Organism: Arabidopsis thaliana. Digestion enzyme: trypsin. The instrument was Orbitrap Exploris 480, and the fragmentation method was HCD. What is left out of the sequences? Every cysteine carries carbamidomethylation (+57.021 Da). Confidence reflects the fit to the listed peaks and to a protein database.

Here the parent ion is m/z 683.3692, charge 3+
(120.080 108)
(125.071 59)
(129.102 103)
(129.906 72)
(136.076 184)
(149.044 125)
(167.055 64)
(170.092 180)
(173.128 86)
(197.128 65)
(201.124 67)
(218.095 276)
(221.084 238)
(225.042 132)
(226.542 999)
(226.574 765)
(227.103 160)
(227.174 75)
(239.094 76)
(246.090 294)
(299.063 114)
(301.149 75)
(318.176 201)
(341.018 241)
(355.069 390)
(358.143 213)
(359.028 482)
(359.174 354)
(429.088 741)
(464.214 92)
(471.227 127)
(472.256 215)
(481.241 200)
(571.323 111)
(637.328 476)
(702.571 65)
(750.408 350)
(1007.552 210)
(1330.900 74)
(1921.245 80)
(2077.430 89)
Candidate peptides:
- NMIIVPEMIGSIIGVYNGK (99%)
PTMs: none | Precursor mass error: +0.6 ppm | Backbone bonds with an ion: 9 of 18 | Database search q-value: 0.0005 | Order not fixed by the main ion series: N1-M2, P6-I9, G10-I12, G14-V15, N17-K19
Identified fragments: 129.102 y1-H2O+, 136.076 imm Y, 218.095 a2+, 246.090 b2+, 301.149 y3-NH3+, 318.176 y3+, 358.143 internal PEM, 359.174 b3+, 464.214 y4-NH3+, 471.227 internal PEMI, 472.256 b4+, 481.241 y4+, 571.323 b5+, 637.328 y6+, 750.408 y7+, 1007.552 y10+